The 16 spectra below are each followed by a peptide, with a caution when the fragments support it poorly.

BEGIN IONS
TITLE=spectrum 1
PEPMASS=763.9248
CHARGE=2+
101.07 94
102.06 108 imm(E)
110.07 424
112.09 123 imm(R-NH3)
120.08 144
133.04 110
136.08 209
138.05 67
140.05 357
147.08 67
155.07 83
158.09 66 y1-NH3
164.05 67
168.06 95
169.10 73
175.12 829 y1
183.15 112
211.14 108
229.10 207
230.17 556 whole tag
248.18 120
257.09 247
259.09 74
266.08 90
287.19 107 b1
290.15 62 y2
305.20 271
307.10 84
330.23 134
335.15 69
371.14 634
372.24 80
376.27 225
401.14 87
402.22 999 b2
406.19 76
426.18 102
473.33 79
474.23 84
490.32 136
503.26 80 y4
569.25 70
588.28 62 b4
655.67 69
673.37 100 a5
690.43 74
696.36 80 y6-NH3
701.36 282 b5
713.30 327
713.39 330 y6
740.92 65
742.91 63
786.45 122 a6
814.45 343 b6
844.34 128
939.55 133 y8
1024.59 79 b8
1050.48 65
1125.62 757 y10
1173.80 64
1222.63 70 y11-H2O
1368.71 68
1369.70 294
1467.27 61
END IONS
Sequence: (+229.16)-GN(+0.98)GELIPIVNDR - confident
Modifications: a TMT 6/10/11-plex tag on the N-terminus and deamidation on N2
Calculated mass: 1525.8303 Da
Matched intensity: 46%
Backbone bonds with an ion: 8 of 11
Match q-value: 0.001
Protein match: Uncharacterized protein (NEMVEDRAFT_v1g241555, A7RYG2)
Species: Nematostella vectensis
Precursor neutral mass: 1525.835 Da

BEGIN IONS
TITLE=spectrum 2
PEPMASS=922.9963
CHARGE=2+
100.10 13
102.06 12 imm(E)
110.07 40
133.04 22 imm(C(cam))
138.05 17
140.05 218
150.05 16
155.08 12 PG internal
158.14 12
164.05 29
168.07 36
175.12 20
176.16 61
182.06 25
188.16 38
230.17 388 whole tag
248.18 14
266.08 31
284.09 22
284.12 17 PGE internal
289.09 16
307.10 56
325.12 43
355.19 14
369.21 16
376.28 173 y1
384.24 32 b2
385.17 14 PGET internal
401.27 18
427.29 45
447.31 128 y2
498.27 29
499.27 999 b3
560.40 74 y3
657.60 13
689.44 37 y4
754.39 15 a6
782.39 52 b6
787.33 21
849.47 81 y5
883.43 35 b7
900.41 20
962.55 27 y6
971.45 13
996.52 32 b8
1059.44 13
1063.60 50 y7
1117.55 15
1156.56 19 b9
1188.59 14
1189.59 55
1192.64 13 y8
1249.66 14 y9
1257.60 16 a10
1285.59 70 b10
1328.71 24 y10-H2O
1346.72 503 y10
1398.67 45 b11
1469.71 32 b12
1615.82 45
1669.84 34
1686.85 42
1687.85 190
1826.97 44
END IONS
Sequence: (+229.16)-PGDPGETIC(+57.02)EIAK(+229.16) - confident
Modifications: a TMT 6/10/11-plex tag on the N-terminus, carbamidomethylation on C9 and a TMT 6/10/11-plex tag on K13
Calculated mass: 1843.9755 Da
Matched intensity: 69%
Backbone bonds with an ion: 11 of 12
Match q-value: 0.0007
Protein match: UspA domain-containing protein (NEMVEDRAFT_v1g240837, A7RUT2)
Species: Nematostella vectensis
Precursor neutral mass: 1843.978 Da

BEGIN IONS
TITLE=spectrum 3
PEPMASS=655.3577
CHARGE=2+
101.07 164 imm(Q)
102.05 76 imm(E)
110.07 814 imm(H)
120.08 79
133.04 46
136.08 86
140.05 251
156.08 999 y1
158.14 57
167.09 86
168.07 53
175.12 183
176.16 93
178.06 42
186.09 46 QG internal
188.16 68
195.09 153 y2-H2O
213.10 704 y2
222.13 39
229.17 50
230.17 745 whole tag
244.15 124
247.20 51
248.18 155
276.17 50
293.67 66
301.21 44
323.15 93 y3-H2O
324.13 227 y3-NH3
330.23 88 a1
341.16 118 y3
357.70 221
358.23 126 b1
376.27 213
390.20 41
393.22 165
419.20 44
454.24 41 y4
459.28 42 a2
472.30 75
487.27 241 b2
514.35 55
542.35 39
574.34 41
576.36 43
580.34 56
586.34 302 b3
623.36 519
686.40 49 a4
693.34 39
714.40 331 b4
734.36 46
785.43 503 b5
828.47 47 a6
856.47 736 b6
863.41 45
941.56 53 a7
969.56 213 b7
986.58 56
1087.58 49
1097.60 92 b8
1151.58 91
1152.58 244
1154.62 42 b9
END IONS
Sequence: (+229.16)-QEVQAALQGH - confident
Modifications: a TMT 6/10/11-plex tag on the N-terminus
Calculated mass: 1308.6989 Da
Matched intensity: 66%
Backbone bonds with an ion: 9 of 9
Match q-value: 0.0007
Precursor neutral mass: 1308.701 Da

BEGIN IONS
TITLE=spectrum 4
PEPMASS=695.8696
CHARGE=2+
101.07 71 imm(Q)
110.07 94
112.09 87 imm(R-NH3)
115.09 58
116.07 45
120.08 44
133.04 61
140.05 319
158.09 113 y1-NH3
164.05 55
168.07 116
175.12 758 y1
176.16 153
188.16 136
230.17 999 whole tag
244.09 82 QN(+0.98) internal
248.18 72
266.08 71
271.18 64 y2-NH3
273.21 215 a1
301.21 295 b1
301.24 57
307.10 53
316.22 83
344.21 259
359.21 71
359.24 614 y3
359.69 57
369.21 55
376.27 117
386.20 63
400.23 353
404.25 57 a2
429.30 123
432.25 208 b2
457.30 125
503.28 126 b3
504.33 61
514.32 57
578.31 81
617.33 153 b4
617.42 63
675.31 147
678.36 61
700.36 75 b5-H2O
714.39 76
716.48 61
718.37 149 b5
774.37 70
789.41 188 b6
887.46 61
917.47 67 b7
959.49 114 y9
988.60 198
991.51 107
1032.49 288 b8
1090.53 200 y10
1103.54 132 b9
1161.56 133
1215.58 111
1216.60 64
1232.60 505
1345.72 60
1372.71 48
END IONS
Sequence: (+229.16)-AMANTAQN(+0.98)ALR - confident
Modifications: a TMT 6/10/11-plex tag on the N-terminus and deamidation on N8
Calculated mass: 1389.7237 Da
Matched intensity: 52%
Backbone bonds with an ion: 10 of 10
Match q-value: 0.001
Precursor neutral mass: 1389.725 Da

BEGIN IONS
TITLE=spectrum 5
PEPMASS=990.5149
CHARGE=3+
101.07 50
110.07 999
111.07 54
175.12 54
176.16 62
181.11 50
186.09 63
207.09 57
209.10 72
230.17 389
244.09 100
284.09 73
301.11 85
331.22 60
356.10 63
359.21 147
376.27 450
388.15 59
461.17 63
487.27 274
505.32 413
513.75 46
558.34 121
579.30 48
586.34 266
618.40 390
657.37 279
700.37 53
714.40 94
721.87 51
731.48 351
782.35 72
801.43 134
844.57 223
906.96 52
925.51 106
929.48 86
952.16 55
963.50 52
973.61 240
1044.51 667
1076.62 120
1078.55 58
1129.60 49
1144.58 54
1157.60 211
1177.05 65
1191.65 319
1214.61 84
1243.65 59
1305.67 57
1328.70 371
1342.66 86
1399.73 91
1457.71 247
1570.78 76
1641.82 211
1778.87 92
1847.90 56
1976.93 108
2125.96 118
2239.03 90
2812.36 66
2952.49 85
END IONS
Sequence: no confident match
Precursor neutral mass: 2968.523 Da

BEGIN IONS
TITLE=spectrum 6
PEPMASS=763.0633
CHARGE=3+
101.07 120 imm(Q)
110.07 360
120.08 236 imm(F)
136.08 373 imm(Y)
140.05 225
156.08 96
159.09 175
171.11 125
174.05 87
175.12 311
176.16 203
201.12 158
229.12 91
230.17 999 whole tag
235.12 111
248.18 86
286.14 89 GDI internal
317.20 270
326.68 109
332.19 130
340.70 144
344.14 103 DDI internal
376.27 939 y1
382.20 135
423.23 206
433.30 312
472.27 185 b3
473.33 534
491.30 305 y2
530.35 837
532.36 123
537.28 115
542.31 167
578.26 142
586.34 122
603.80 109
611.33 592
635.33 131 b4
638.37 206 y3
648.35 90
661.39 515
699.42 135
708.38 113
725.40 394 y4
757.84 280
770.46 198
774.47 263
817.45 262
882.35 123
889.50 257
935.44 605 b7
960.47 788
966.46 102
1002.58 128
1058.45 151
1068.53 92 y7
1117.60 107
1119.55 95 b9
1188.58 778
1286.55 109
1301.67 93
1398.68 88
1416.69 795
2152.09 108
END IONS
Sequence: (+229.16)-GANYQGDIAVDDISFDK(+229.16) picked at isotope +1 - confident
Modifications: a TMT 6/10/11-plex tag on the N-terminus and a TMT 6/10/11-plex tag on K17
Calculated mass: 2285.1581 Da
Matched intensity: 30%
Backbone bonds with an ion: 9 of 16
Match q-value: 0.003
Protein match: MAM and LDL-receptor class A domain-containing protein (NEMVEDRAFT_v1g239043, A7RL31)
Species: Nematostella vectensis
Precursor neutral mass: 2286.168 Da (M+1 peak)

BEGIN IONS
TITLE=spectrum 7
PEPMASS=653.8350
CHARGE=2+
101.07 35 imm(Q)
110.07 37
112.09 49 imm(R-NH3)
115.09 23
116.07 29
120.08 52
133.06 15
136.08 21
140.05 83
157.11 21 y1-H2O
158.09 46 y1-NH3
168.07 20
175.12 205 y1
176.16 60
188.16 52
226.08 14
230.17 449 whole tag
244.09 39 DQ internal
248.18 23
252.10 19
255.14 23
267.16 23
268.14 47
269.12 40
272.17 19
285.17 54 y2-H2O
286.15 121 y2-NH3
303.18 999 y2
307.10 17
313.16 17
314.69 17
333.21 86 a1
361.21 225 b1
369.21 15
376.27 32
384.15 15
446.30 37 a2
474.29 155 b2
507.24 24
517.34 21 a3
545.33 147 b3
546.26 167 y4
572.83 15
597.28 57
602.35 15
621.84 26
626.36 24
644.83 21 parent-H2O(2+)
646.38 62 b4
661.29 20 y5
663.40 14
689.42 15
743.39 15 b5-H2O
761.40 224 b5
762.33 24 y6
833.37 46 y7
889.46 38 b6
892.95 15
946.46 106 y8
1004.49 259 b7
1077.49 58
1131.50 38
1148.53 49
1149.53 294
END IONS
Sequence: (+229.16)-MLATDQDQR - confident
Modifications: a TMT 6/10/11-plex tag on the N-terminus
Calculated mass: 1305.6550 Da
Matched intensity: 73%
Backbone bonds with an ion: 8 of 8
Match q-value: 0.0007
Protein match: Peripheral plasma membrane protein CASK (NEMVEDRAFT_v1g209174, A7SAA1)
Species: Nematostella vectensis
Precursor neutral mass: 1305.655 Da

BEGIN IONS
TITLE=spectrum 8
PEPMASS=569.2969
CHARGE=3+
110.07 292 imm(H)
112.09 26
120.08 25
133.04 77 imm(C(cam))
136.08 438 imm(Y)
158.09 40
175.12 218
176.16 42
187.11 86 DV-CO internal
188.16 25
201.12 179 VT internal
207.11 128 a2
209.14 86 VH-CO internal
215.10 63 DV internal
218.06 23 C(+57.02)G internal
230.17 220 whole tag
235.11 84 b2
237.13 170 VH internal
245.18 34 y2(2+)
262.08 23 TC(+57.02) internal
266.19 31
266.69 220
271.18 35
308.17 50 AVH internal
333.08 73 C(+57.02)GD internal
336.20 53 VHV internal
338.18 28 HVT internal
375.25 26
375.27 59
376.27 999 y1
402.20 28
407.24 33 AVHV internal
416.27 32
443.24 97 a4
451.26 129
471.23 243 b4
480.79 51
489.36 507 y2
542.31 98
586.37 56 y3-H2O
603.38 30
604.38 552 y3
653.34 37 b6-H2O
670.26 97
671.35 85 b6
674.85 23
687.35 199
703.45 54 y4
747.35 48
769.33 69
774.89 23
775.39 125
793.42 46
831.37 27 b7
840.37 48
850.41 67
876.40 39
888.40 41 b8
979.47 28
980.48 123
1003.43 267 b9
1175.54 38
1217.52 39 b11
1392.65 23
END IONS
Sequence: YAVHVTC(+57.02)GDVDIK(+229.16) - confident
Modifications: carbamidomethylation on C7 and a TMT 6/10/11-plex tag on K13
Calculated mass: 1704.8708 Da
Matched intensity: 71%
Backbone bonds with an ion: 9 of 12
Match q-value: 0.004
Protein match: Calponin-homology (CH) domain-containing protein (NEMVEDRAFT_v1g239614, A7RNL3)
Species: Nematostella vectensis
Precursor neutral mass: 1704.869 Da

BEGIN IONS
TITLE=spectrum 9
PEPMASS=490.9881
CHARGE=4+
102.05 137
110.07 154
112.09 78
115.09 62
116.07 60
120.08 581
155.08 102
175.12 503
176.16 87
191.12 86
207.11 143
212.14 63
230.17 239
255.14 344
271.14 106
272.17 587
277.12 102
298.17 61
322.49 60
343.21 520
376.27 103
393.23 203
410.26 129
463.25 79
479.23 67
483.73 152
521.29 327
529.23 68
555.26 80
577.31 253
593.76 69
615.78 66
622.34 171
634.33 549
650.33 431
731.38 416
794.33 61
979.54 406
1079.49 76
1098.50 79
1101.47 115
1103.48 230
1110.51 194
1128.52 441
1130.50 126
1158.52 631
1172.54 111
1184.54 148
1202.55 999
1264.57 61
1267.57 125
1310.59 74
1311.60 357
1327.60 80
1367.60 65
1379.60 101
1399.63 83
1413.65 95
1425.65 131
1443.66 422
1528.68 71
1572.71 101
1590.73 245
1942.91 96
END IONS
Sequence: not identified
Precursor neutral mass: 1959.923 Da

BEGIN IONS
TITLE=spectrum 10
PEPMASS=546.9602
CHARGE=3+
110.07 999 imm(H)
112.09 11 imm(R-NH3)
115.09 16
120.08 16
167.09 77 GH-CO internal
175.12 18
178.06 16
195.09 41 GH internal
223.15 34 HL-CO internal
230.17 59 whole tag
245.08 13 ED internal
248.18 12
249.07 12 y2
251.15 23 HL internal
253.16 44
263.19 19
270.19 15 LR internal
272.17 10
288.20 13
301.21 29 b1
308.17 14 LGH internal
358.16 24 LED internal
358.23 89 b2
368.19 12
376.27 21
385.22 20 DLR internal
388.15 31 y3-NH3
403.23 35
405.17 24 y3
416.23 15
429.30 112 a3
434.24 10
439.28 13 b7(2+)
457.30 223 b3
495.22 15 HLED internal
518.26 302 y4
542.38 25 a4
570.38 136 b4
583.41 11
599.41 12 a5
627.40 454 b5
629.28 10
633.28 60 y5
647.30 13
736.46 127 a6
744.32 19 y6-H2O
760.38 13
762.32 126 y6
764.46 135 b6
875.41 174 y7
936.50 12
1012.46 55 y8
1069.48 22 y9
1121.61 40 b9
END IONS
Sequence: (+229.16)-AGVLGHLEDLRDD - confident
Modifications: a TMT 6/10/11-plex tag on the N-terminus
Calculated mass: 1637.8576 Da
Matched intensity: 92%
Backbone bonds with an ion: 11 of 12
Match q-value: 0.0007
Protein match: Myosin motor domain-containing protein (NEMVEDRAFT_v1g60683, A7RUF8)
Species: Nematostella vectensis
Precursor neutral mass: 1637.859 Da

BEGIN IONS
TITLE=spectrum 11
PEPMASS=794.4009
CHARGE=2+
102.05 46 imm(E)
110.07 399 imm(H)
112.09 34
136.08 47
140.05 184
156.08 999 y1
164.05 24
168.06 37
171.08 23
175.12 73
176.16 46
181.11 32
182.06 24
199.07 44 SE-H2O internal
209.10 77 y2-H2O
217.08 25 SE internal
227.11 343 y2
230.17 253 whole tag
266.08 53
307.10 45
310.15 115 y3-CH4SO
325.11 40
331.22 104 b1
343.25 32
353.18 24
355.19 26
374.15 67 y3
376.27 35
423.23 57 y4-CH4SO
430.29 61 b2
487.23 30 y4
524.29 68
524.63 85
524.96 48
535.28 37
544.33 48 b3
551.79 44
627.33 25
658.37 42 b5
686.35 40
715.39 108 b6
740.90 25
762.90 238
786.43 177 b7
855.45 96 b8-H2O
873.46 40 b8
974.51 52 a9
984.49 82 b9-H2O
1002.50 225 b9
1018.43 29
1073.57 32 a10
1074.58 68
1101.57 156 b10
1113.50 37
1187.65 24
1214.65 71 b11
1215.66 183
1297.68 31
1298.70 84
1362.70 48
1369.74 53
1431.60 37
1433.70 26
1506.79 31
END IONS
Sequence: (+229.16)-TVNGGGASEVLM(+15.99)AH - confident
Modifications: a TMT 6/10/11-plex tag on the N-terminus and oxidation on M12
Calculated mass: 1586.7925 Da
Matched intensity: 65%
Backbone bonds with an ion: 12 of 13
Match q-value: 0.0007
Precursor neutral mass: 1586.787 Da

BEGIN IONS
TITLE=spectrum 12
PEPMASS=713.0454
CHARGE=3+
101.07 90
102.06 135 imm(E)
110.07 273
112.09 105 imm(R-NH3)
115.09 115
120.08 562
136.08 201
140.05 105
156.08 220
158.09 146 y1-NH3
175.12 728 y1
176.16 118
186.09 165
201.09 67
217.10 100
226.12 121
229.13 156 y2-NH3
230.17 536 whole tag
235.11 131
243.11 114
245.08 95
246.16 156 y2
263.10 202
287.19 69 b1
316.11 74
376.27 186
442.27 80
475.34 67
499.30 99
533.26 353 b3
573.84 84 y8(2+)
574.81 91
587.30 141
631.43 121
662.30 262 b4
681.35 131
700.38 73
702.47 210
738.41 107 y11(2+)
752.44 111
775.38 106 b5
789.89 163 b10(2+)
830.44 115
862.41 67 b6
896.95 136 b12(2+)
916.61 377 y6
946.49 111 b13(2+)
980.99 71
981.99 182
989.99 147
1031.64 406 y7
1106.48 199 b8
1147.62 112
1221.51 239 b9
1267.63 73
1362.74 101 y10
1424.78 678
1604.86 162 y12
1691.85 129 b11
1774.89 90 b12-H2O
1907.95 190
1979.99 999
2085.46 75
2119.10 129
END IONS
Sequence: (+229.16)-GMDELSEDDK(+229.16)LTVAR - confident
Modifications: a TMT 6/10/11-plex tag on the N-terminus and a TMT 6/10/11-plex tag on K10
Calculated mass: 2136.1138 Da
Matched intensity: 43%
Backbone bonds with an ion: 13 of 14
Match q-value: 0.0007
Protein match: ATP synthase subunit beta (NEMVEDRAFT_v1g230667, A7SPP0)
Species: Nematostella vectensis
Precursor neutral mass: 2136.114 Da

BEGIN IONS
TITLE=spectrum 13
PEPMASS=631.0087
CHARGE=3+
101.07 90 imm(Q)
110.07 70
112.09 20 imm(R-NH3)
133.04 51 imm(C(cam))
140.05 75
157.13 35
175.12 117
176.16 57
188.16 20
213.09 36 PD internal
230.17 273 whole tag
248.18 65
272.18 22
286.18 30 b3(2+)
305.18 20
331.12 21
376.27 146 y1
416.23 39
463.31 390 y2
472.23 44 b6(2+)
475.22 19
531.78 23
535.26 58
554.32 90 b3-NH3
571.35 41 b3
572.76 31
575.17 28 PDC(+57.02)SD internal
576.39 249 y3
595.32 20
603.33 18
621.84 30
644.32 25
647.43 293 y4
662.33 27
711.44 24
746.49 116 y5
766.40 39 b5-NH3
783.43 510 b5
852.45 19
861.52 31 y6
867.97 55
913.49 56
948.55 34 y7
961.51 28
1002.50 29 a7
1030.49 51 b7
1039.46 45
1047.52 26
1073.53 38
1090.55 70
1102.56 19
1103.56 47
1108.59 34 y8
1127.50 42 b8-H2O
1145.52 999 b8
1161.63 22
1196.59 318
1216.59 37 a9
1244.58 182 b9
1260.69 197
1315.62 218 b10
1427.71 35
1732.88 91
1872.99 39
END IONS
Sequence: (+229.16)-RGQPDC(+57.02)SDVALSK(+229.16) - confident
Modifications: a TMT 6/10/11-plex tag on the N-terminus, carbamidomethylation on C6 and a TMT 6/10/11-plex tag on K13
Calculated mass: 1890.0035 Da
Matched intensity: 68%
Backbone bonds with an ion: 9 of 12
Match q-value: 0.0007
Protein match: Thyroglobulin type-1 domain-containing protein (NEMVEDRAFT_v1g113598, A7SCV6)
Species: Nematostella vectensis
Precursor neutral mass: 1890.004 Da

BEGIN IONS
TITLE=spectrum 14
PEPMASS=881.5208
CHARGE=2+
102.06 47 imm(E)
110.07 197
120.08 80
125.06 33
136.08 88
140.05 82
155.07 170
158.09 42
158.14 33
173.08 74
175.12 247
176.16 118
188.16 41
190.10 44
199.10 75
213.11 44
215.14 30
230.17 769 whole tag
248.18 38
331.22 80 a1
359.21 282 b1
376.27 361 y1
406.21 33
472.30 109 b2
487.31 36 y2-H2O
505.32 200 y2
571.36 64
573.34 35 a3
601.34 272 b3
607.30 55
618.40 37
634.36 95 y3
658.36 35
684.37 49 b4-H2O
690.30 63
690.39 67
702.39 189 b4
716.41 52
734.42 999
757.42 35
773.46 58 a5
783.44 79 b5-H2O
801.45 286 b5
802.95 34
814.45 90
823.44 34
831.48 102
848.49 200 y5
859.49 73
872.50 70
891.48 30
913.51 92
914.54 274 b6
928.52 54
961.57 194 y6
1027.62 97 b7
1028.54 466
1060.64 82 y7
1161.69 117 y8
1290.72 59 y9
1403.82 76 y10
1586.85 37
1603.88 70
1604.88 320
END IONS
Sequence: (+229.16)-ELETVIITQ(+0.98)EK(+229.16) - confident
Modifications: a TMT 6/10/11-plex tag on the N-terminus, deamidation on Q9 and a TMT 6/10/11-plex tag on K11
Calculated mass: 1761.0177 Da
Matched intensity: 48%
Backbone bonds with an ion: 10 of 10
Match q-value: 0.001
Protein match: Spectrin beta chain (NEMVEDRAFT_v1g165235, A7S1C0)
Species: Nematostella vectensis
Precursor neutral mass: 1761.027 Da

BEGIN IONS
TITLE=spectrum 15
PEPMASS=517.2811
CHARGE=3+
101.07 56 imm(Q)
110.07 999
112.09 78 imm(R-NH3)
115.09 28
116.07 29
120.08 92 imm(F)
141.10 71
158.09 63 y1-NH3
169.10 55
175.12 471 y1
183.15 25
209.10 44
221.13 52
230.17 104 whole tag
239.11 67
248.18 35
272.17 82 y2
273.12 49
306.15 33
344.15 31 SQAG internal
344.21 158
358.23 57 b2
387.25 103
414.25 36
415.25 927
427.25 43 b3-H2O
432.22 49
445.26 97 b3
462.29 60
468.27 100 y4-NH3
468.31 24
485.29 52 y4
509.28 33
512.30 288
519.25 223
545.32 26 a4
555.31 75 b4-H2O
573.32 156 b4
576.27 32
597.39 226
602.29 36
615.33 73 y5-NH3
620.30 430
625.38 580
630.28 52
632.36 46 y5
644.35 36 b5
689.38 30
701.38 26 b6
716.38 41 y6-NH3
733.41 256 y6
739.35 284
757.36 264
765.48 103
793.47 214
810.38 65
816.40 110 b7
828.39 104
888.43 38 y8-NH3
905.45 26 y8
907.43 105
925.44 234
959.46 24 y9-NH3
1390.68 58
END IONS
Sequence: (+229.16)-GASQAGDTFGRPR picked at isotope +1 - fairly confident
Modifications: a TMT 6/10/11-plex tag on the N-terminus
Calculated mass: 1547.8007 Da
Matched intensity: 27%
Backbone bonds with an ion: 10 of 12
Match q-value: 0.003
Precursor neutral mass: 1548.821 Da (M+1 peak)

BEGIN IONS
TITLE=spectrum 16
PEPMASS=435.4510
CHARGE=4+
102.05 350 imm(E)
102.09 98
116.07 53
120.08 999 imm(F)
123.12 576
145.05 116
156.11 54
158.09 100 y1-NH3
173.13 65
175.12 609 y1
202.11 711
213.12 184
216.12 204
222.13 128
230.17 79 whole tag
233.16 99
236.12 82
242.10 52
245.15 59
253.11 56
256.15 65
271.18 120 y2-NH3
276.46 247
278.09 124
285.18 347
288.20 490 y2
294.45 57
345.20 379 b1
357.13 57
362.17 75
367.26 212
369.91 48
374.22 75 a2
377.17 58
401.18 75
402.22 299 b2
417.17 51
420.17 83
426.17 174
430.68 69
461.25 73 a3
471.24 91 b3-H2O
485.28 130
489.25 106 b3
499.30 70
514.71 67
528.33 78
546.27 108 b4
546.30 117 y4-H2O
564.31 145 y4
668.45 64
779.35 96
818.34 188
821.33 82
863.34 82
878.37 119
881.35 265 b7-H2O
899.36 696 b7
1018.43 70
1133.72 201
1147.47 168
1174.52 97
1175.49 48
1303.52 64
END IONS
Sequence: (+229.16)-DGSGSLDFEEFLR with a calcium ion in place of two protons (+37.947 Da) (unlocalised) - fairly confident
Protein match: EF-hand domain-containing protein (NEMVEDRAFT_v1g131227, A7STK5)
Species: Nematostella vectensis
Precursor neutral mass: 1737.775 Da

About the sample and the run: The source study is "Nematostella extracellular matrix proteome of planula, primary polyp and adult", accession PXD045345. Taxon: Nematostella vectensis. Proteins were proteolysed with trypsin. The instrument was Q Exactive.